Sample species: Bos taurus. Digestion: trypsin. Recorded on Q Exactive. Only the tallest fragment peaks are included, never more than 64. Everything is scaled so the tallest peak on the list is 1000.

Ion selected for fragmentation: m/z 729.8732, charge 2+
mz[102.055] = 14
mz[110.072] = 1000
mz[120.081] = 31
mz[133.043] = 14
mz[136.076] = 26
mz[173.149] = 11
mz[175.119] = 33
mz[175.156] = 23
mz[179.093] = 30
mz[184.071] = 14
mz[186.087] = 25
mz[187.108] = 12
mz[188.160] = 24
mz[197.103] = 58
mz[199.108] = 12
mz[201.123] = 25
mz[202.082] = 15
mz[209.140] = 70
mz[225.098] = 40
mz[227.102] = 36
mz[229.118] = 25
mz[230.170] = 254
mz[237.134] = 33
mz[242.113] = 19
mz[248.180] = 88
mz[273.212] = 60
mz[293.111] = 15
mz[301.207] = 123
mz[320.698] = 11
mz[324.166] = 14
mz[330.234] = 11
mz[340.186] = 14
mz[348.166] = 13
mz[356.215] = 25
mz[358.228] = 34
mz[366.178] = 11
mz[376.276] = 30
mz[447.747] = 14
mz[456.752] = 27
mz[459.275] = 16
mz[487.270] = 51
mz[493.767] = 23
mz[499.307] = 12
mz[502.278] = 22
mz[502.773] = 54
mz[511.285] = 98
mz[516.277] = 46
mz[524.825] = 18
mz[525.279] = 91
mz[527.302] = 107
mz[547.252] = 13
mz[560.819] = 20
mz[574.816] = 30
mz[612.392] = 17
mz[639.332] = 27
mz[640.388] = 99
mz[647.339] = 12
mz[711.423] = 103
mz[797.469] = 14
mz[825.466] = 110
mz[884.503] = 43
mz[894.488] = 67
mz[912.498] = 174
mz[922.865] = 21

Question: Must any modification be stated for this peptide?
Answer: Yes. To report: a TMT 6/10/11-plex tag on the N-terminus.

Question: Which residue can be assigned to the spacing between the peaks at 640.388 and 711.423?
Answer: The match is alanine (A): gap 71.035, residue mass 71.037.

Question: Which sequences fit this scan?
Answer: (tmt)-APEIANSHVEY
P(correct): 99%

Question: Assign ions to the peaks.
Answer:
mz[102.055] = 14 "immonium E"
mz[110.072] = 1000 "immonium H"
mz[120.081] = 31 "?"
mz[133.043] = 14 "?"
mz[136.076] = 26 "immonium Y"
mz[173.149] = 11 "?"
mz[175.119] = 33 "?"
mz[175.156] = 23 "?"
mz[179.093] = 30 "?"
mz[184.071] = 14 "NS-H2O internal"
mz[186.087] = 25 "AN internal"
mz[187.108] = 12 "?"
mz[188.160] = 24 "?"
mz[197.103] = 58 "SH-CO internal"
mz[199.108] = 12 "PE-CO internal"
mz[201.123] = 25 "VE-CO internal"
mz[202.082] = 15 "NS internal"
mz[209.140] = 70 "HV-CO internal"
mz[225.098] = 40 "SH internal"
mz[227.102] = 36 "PE internal"
mz[229.118] = 25 "VE internal"
mz[230.170] = 254 "cleaved tag"
mz[237.134] = 33 "HV internal"
mz[242.113] = 19 "?"
mz[248.180] = 88 "?"
mz[273.212] = 60 "a1"
mz[293.111] = 15 "y2-H2O"
mz[301.207] = 123 "b1"
mz[320.698] = 11 "?"
mz[324.166] = 14 "SHV internal"
mz[330.234] = 11 "?"
mz[340.186] = 14 "PEI internal"
mz[348.166] = 13 "HVE-H2O internal"
mz[356.215] = 25 "?"
mz[358.228] = 34 "?"
mz[366.178] = 11 "HVE internal"
mz[376.276] = 30 "?"
mz[447.747] = 14 "?"
mz[456.752] = 27 "?"
mz[459.275] = 16 "?"
mz[487.270] = 51 "?"
mz[493.767] = 23 "?"
mz[499.307] = 12 "a3"
mz[502.278] = 22 "?"
mz[502.773] = 54 "?"
mz[511.285] = 98 "?"
mz[516.277] = 46 "b8-H2O^2+"
mz[524.825] = 18 "?"
mz[525.279] = 91 "b8^2+"
mz[527.302] = 107 "b3"
mz[547.252] = 13 "y4"
mz[560.819] = 20 "?"
mz[574.816] = 30 "b9^2+"
mz[612.392] = 17 "a4"
mz[639.332] = 27 "b10^2+"
mz[640.388] = 99 "b4"
mz[647.339] = 12 "?"
mz[711.423] = 103 "b5"
mz[797.469] = 14 "a6"
mz[825.466] = 110 "b6"
mz[884.503] = 43 "a7"
mz[894.488] = 67 "b7-H2O"
mz[912.498] = 174 "b7"
mz[922.865] = 21 "?"